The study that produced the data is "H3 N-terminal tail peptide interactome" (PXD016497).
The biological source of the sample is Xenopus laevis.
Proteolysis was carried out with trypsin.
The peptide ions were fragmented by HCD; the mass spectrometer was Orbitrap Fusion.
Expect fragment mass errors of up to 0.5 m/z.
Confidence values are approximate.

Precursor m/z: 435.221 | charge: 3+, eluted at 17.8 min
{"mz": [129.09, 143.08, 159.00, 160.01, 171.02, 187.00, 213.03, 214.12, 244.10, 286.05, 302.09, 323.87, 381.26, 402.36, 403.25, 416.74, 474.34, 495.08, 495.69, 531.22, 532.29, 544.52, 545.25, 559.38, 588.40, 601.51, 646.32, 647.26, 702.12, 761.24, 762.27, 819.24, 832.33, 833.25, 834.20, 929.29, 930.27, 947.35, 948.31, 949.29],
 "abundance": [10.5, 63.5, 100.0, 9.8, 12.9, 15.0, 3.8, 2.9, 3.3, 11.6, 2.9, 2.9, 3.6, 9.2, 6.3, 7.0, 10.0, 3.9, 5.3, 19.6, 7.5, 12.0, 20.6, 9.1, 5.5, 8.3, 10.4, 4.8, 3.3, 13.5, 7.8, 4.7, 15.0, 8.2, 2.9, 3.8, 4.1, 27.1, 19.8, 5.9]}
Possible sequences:
* SVGIDADDERVK (secure)
Molecular formula: C53H90N16O22 | Intensity explained: 60% | Observed mass: 1302.641 Da | Order not shown by the fragments: S1-V2, R10-K12
Explained peaks: 402.36 = y3, 531.22 = y4, 646.32 = y5, 761.24 = y6, 381.26 = y6^2, 832.33 = y7, 416.74 = y7^2, 947.35 = y8, 474.34 = y8^2, 559.38 = y10^2, 187.00 = b2, 244.10 = b3, 129.09 = y1-18, 159.00 = a2, 532.29 = y4 13C, 647.26 = y5 13C, 762.27 = y6 13C, 833.25 = y7 13C, 948.31 = y8 13C